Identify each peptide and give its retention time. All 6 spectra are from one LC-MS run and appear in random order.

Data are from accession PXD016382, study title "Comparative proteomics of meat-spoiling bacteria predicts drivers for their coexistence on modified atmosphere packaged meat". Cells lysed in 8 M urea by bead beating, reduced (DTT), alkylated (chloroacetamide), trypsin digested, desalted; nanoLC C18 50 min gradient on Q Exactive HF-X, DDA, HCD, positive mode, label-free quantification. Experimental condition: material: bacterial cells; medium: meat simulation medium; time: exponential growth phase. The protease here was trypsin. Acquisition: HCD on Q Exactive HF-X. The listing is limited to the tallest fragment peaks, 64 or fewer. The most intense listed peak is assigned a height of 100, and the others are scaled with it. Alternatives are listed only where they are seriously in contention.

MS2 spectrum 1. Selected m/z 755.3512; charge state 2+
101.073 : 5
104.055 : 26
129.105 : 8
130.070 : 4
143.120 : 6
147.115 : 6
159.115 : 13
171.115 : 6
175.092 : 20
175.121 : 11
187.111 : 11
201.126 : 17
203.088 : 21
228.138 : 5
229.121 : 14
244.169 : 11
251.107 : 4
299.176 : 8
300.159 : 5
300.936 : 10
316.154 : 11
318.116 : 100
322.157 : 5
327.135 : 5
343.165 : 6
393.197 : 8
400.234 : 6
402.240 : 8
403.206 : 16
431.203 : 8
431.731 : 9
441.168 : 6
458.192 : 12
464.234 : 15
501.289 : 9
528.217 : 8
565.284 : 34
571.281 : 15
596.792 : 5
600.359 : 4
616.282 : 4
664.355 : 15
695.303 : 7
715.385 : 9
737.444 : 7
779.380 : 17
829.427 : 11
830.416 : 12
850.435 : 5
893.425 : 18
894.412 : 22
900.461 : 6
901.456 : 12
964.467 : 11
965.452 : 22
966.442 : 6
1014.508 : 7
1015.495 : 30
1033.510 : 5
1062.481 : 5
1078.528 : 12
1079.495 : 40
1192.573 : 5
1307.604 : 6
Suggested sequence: MADLNAN[+0.9840]DVTAAM[+15.9949]R
Est. probability: 95%
Fragment assignments: 318.116 is b3, 1079.495 is y10, 565.284 is y5, 1015.495 is y10-64, 104.055 is immonium M, 965.452 is y9, 894.412 is y8, 203.088 is b2, 175.092 is a2, 779.380 is y7, 201.126 is VT internal, 403.206 is a4, 664.355 is y6, 464.234 is y4, 229.121 is DL internal, 830.416 is y8-64, 175.121 is y1, 316.154 is DVT internal, 715.385 is y7-64, 431.203 is b4, 299.176 is LNA internal, 393.197 is y3, 528.217 is b5-17, 1307.604 is y12, 343.165 is DLN internal, 400.234 is y4-64, 322.157 is y2, 300.159 is ADL internal, 596.792 is y11^2+, 1192.573 is y11, 1062.481 is y10-17, 228.138 is LN internal, 600.359 is y6-64, 616.282 is b6
Eluted at 39.9 min

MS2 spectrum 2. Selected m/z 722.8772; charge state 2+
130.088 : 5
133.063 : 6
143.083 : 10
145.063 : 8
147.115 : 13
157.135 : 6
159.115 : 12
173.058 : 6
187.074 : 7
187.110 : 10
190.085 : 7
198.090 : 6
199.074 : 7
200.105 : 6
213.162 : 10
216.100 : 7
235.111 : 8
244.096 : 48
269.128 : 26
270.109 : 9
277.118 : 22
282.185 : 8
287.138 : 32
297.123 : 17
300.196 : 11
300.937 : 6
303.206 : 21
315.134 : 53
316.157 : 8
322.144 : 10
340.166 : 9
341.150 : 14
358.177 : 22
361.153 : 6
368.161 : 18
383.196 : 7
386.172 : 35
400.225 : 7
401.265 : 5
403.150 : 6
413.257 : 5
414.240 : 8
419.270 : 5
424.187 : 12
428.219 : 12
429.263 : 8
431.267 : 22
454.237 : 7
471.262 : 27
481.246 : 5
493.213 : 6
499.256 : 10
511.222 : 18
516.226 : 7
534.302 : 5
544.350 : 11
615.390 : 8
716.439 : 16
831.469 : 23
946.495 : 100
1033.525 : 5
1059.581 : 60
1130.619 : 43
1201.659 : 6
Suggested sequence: AN[+0.9840]GAAIDDTAIQGVK
Est. probability: 98%
Fragment assignments: 946.495 is y9, 1059.581 is y10, 315.134 is b4, 244.096 is b3, 1130.619 is y11, 386.172 is b5, 287.138 is a4, 471.262 is a6, 831.469 is y8, 358.177 is a5, 431.267 is y4, 303.206 is y3, 368.161 is b5-18, 297.123 is b4-18, 716.439 is y7, 147.115 is y1, 544.350 is y5, 143.083 is AA internal, 499.256 is b6, 145.063 is N[+0.9840]G-28 internal, 414.240 is y4-17, 615.390 is y6, 187.074 is b2, 216.100 is a3, 173.058 is N[+0.9840]G internal, 1201.659 is y12, 200.105 is GAA internal, 403.150 is DDTA internal, 413.257 is y4-18, 130.088 is y1-17, 481.246 is b6-18
Eluted at 40.9 min

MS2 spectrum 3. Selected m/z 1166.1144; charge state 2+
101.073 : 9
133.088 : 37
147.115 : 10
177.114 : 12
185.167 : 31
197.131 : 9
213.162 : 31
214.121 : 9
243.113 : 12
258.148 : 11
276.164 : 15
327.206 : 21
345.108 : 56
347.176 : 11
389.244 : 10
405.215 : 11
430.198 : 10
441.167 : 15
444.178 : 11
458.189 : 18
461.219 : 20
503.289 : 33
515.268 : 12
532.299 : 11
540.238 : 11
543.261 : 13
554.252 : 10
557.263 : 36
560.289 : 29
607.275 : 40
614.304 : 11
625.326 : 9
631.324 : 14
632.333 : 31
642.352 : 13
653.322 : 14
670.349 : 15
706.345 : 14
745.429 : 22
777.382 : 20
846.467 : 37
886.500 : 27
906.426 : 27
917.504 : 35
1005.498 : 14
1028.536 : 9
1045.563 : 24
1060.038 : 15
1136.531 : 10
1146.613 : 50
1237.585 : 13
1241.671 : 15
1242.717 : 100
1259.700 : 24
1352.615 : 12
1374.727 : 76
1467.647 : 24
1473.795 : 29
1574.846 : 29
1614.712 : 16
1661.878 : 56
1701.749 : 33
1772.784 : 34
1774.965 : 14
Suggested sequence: LVNN[+0.9840]DISTVDLTQATLENIEK
Est. probability: 85%
Other possibilities: LVN[+0.9840]NDISTVDLTQATLENIEK - 10%
The site of the modification is ambiguous.
Fragment assignments for the first candidate: 1374.727 is y12, 1661.878 is y15, 345.108 is NN[+0.9840]D internal, 1146.613 is y10, 846.467 is y7, 557.263 is b5, 917.504 is y8, 503.289 is y4, 185.167 is a2, 213.162 is b2, 632.333 is y5, 1473.795 is y13, 1574.846 is y14, 1259.700 is y11, 1045.563 is y9, 327.206 is b3, 670.349 is b6, 1060.038 is y19^2+, 1774.965 is y16, 653.322 is b6-17, 642.352 is a6, 258.148 is y2-18, 540.238 is b5-17, 444.178 is VNN[+0.9840]D internal, 389.244 is y3, 147.115 is y1, 1028.536 is y9-17, 101.073 is immonium Q, 214.121 is VN internal
Eluted at 58.8 min

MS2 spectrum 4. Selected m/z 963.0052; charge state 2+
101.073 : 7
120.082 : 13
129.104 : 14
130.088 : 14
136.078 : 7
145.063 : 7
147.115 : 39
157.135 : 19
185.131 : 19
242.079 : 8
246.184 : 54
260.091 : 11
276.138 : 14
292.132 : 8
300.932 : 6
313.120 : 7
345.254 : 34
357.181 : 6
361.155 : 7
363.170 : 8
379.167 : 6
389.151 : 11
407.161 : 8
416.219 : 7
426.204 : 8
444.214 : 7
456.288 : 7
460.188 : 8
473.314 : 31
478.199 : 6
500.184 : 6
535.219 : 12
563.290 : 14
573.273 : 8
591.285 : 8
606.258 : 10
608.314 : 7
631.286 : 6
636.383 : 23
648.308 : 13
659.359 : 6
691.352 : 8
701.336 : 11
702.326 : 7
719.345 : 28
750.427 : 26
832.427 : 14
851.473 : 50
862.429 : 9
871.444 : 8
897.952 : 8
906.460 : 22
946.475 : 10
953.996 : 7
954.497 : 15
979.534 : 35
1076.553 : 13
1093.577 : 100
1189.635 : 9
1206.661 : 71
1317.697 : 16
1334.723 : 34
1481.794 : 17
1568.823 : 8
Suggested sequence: IAN[+0.9840]GSFQLNQTNYQVVK
Est. probability: 98%
Fragment assignments: 1093.577 is y9, 1206.661 is y10, 246.184 is y2, 851.473 is y7, 147.115 is y1, 979.534 is y8, 345.254 is y3, 1334.723 is y11, 473.314 is y4, 719.345 is b7, 750.427 is y6, 636.383 is y5, 906.460 is y16^2+, 157.135 is a2, 185.131 is b2, 1481.794 is y12, 1317.697 is y11-17, 954.497 is p-17^2+, 563.290 is a6, 130.088 is y1-17, 276.138 is FQ internal, 832.427 is b8, 129.104 is y1-18, 120.082 is immonium F, 1076.553 is y9-17, 701.336 is b7-18, 260.091 is N[+0.9840]GS internal, 946.475 is b9, 862.429 is y15-17^2+, 1189.635 is y10-17, 591.285 is b6, 573.273 is b6-18, 691.352 is a7, 1568.823 is y13, 407.161 is N[+0.9840]GSF internal, 426.204 is b5-18, 363.170 is SFQ internal, 897.952 is y16-17^2+, 242.079 is N[+0.9840]GS-18 internal, 292.132 is YQ internal, 361.155 is TNY-18 internal, 145.063 is GS internal, 416.219 is a5, 136.078 is immonium Y, 456.288 is y4-17, 953.996 is p-18^2+, 444.214 is b5, 101.073 is immonium Q, 379.167 is TNY internal, 357.181 is b4
Eluted at 47.0 min

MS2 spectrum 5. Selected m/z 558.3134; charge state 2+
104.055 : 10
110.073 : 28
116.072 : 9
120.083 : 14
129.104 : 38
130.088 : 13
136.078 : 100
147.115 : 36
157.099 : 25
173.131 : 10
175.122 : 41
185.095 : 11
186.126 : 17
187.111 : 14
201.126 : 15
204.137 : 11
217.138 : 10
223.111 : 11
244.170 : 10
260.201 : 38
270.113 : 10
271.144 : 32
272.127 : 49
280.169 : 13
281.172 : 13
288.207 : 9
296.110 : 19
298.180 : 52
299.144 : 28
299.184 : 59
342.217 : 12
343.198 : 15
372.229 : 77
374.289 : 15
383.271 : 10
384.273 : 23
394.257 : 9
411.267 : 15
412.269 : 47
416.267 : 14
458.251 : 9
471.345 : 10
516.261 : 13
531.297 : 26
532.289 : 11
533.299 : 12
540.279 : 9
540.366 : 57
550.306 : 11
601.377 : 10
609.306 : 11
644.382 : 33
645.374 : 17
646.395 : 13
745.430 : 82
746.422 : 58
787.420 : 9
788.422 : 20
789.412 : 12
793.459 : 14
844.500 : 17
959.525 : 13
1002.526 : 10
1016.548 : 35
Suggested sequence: VGN[+0.9840]VTLDQIR
Est. probability: 99%
Fragment assignments: 745.430 is y6, 272.127 is b3, 175.122 is y1, 129.104 is a2, 1016.548 is y9, 644.382 is y5, 531.297 is y4, 157.099 is b2, 844.500 is y7, 416.267 is y3, 959.525 is y8, 288.207 is y2
Eluted at 42.7 min

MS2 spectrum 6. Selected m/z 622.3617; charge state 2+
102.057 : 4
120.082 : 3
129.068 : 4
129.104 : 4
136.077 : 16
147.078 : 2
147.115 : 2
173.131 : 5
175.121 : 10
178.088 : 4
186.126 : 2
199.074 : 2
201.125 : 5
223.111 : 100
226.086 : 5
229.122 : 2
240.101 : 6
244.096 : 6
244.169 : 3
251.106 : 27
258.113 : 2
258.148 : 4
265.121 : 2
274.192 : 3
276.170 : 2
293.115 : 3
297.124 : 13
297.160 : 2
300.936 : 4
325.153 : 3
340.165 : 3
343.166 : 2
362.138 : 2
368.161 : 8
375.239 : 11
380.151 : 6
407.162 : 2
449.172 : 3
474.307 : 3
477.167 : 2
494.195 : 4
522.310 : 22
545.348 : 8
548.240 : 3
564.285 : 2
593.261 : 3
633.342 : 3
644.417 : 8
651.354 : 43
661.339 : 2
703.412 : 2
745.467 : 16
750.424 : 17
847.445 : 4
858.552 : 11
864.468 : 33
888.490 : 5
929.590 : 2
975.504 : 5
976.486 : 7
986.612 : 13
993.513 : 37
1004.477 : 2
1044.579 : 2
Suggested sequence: EQGALTVAVVTR
Est. probability: 99%
Fragment assignments: 745.467 is y7, 986.612 is y10, 297.124 is b3-18, 375.239 is y3, 858.552 is y8, 175.121 is y1, 545.348 is y5, 644.417 is y6, 368.161 is b4-18, 240.101 is b2-18, 102.057 is a1, 474.307 is y4, 258.113 is b2, 276.170 is y2, 929.590 is y9
Eluted at 43.6 min